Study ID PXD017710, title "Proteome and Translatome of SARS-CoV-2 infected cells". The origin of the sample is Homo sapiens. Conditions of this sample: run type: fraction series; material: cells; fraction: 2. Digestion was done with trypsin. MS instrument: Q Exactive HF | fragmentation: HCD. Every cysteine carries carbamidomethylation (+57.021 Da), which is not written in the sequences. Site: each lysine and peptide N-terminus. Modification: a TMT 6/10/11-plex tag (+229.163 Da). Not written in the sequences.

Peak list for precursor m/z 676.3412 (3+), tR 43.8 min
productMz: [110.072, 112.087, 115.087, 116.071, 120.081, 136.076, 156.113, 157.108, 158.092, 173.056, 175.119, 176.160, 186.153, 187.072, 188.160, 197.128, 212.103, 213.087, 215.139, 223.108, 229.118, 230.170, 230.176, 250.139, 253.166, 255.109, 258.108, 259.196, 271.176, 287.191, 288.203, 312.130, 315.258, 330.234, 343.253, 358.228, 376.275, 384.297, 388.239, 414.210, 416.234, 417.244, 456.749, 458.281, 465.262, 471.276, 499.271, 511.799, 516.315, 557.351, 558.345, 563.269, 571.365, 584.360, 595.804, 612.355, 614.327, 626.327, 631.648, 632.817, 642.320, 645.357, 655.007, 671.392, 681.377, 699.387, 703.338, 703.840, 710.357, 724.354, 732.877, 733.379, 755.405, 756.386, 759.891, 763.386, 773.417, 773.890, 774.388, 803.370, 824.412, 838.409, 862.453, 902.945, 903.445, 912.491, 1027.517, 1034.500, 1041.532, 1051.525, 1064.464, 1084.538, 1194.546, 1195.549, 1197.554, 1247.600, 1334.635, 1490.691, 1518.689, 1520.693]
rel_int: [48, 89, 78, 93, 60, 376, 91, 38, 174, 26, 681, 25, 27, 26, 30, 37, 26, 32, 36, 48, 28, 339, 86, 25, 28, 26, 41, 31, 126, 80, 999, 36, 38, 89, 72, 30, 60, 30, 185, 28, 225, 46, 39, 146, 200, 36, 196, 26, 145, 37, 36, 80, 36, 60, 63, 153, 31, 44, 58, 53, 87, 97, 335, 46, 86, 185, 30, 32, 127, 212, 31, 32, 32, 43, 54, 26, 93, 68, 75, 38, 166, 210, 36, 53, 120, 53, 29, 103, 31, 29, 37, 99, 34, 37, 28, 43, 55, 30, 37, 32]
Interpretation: GEM[Oxidation]LSYGDRQEVEIR
Confidence: almost certain
Mods: oxidation on M3
Molecular formula: C82[13C]4H140N23[15N]O30S
Theoretical neutral mass: 2025.9992 Da
Error: +1.2 ppm
Share of listed intensity explained: 62%
Backbone bonds with an ion: 11 of 14
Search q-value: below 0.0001
Protein match: Queuosine 5'-phosphate N-glycosylase/hydrolase (QNG1, Q5T6V5)
Protein positions: 265-279
Organism: Homo sapiens
Neutral mass: 2026.002 Da
Stretches of unproven order: L4-S5, Y6-D8
Matched peaks: {"112.087": "immonium R-NH3", "136.076": "immonium Y", "157.108": "y1-H2O", "158.092": "y1-NH3", "173.056": "internal-GD", "175.119": "y1", "229.118": "internal-EV", "230.170": "tag ion", "258.108": "internal-QE", "259.196": "a1", "271.176": "y2-NH3", "287.191": "b1", "288.203": "y2", "388.239": "a2", "414.210": "internal-RQE", "416.234": "b2", "417.244": "y3", "456.749": "y7-NH3++", "465.262": "y7++", "499.271": "b3-CH4SO", "516.315": "y4", "563.269": "b3", "612.355": "b4-CH4SO", "632.817": "y10++", "645.357": "y5", "655.007": "prec-CH4SO+++", "699.387": "b5-CH4SO", "732.877": "y12++", "733.379": "y12++ iso1", "755.405": "y6-H2O", "756.386": "y6-NH3", "763.386": "b5", "773.417": "y6", "862.453": "b6-CH4SO", "912.491": "y7-NH3", "1027.517": "y8-NH3", "1034.500": "b8-CH4SO", "1084.538": "y9-NH3", "1247.600": "y10-NH3", "1334.635": "y11-NH3"}